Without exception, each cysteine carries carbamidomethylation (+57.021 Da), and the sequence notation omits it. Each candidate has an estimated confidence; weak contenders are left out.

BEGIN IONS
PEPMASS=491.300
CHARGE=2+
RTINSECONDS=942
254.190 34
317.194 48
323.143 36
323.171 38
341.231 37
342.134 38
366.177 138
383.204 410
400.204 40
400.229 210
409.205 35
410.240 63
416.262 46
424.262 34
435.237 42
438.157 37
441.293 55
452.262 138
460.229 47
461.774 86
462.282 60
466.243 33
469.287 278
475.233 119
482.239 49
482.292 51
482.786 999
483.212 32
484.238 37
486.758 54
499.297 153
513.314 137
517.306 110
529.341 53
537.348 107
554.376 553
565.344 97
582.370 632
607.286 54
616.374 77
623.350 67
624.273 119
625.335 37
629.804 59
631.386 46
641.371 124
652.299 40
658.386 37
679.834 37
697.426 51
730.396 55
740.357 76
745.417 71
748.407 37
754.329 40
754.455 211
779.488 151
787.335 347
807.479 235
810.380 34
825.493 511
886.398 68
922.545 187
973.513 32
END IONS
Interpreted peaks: 400.229 = y3 +PQR, 513.314 = y4 +I, 641.371 = y5 +Q, 754.455 = y6 +L, 825.493 = y7 +A, 341.231 = b3 +RAL, 469.287 = b4 +Q, 582.370 = b5 +I, 807.479 = b7 +PQ, 383.204 = y3-NH3, 452.262 = b4-NH3, 565.344 = b5-NH3, 441.293 = a4, 554.376 = a5, 779.488 = a7, 482.292 = parent-H2O++, 482.786 = parent-NH3++
Leading candidate: RALQIPQR, probability 0.99
Formula: C42H76N16O11
Observed mass: 980.585 Da
Residues whose order the peaks leave open: P6-Q7

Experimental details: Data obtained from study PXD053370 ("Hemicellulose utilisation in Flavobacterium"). Sample from Flavobacterium sp. F52. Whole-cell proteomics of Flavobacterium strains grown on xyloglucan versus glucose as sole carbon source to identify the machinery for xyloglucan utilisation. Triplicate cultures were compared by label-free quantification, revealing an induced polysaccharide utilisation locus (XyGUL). The sample: strain: DSM2064 (UW101); material: whole cells; medium: minimal A medium with xyloglucan. The proteins underwent trypsin digestion. What were the spectra measured on? Orbitrap Fusion.